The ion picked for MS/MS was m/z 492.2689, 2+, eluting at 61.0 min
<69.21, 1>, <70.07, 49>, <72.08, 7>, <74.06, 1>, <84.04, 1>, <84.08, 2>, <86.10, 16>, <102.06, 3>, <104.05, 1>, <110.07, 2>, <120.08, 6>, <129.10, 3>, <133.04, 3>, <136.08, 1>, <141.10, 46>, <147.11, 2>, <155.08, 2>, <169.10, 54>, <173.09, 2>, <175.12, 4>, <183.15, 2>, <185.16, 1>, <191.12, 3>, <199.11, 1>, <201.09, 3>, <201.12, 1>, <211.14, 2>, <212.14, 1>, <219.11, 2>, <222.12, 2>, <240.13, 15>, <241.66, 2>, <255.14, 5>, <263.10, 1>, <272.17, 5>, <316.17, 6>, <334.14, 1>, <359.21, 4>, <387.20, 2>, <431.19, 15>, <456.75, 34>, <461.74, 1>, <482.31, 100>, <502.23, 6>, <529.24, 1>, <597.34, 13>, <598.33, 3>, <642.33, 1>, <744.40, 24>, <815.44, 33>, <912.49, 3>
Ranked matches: {"APAFDPLPR": 0.99}
Modified residues: none
Chemical formula: C46H70N12O12
Calculated mass: 982.5236 Da
Explained intensity: 91%
Cleavages seen: 7 of 8
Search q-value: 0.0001
Order not shown by the fragments: P6-L7
Peaks accounted for: 70.07 -> imm P | 86.10 -> imm L/I | 120.08 -> imm F | 141.10 -> a2 | 169.10 -> b2 | 175.12 -> y1 | 183.15 -> int. PL-CO | 191.12 -> int. AF-CO | 211.14 -> int. PL | 212.14 -> a3 | 219.11 -> int. AF | 222.12 -> b3-H2O | 240.13 -> b3 | 241.66 -> y4 2+ | 255.14 -> y2-NH3 | 263.10 -> int. FD | 272.17 -> y2 | 316.17 -> int. PAF | 334.14 -> int. AFD | 359.21 -> a4 | 387.20 -> b4 | 431.19 -> int. PAFD | 456.75 -> y8 2+ | 482.31 -> y4 | 502.23 -> b5 | 597.34 -> y5 | 744.40 -> y6 | 815.44 -> y7 | 912.49 -> y8

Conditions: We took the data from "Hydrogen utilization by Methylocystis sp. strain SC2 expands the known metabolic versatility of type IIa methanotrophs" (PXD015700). This sample is of Methylocystis hydrogenophila origin. The sample: strain: SC2; material: cells. Protein digestion was performed with trypsin. Run on Q Exactive.